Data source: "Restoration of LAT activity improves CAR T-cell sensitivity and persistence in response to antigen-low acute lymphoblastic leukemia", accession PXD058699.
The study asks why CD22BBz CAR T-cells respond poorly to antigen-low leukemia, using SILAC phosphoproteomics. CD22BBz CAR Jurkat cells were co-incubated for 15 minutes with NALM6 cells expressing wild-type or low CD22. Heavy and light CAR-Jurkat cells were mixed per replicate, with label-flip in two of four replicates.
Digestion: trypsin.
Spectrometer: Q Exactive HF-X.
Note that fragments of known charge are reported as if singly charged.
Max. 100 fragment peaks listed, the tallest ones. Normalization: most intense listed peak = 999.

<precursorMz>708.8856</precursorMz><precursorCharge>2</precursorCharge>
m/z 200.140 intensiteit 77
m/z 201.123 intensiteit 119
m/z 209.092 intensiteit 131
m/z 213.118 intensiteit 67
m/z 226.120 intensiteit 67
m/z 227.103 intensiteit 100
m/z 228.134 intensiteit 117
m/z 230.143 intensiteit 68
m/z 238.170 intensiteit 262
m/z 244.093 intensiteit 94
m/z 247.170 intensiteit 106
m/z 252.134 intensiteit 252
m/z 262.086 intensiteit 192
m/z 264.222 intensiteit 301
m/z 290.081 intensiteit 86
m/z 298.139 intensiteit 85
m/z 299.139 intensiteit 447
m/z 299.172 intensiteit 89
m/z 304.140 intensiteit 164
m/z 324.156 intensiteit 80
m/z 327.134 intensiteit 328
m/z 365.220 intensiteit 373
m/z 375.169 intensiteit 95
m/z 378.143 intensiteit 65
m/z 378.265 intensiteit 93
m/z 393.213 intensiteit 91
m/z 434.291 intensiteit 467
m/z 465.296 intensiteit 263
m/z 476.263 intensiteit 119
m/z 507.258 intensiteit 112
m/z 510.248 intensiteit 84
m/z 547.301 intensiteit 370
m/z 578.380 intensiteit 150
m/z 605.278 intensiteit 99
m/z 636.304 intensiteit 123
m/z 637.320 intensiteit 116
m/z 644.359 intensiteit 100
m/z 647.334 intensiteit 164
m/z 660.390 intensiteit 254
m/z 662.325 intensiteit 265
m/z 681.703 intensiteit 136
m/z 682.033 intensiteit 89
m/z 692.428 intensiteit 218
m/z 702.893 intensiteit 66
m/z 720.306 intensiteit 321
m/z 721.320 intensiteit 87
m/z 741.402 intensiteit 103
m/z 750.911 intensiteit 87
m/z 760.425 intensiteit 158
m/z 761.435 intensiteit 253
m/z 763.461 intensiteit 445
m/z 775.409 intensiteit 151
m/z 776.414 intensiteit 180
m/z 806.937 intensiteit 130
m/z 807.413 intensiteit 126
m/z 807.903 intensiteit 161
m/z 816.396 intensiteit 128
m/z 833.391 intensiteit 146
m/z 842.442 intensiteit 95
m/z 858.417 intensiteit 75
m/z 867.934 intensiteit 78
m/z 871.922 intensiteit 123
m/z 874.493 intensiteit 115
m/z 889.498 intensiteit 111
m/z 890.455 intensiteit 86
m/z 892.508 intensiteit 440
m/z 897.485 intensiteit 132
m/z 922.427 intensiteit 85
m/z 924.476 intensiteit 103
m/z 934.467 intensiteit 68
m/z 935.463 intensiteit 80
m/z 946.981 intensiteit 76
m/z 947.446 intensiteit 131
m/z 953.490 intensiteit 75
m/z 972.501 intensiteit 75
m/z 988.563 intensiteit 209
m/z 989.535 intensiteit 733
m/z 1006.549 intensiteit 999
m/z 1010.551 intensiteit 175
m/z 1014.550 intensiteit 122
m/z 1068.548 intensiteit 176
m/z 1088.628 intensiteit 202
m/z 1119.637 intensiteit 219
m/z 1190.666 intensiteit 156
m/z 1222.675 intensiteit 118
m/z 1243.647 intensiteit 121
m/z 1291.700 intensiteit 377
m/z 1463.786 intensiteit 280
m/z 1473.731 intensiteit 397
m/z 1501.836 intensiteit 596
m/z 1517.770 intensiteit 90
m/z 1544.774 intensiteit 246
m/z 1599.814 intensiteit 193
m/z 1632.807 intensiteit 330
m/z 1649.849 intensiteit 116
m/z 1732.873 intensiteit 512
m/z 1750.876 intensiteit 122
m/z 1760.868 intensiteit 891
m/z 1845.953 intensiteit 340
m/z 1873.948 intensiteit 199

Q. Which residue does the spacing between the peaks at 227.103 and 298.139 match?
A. Spacing 71.036 -> alanine (A), residue mass 71.037.

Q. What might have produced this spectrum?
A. EPALNEANLSNLK[+4.0251] (0.99)

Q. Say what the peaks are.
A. y9+ (1006.549) | y7+ (763.461) | y8+ (892.508) | y2+ (264.222) | y4+ (465.296) | y10+ (1119.637) | y6+ (692.428) | y11+ (1190.666) | y5+ (578.380) | b2-H2O+ (209.092) | b6-H2O+ (636.304) | y8-H2O+ (874.493) | b5-H2O+ (507.258) | b2+ (227.103) | y12++ (644.359) | y3+ (378.265) | b4-H2O+ (393.213) | int(ALN) (299.172) | b3+ (298.139) | b9-H2O+ M+1 (935.463) | b9-H2O+ (934.467)

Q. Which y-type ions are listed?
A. y2, y3, y4, y5, y6, y7, y8, y9, y10, y11 and y12.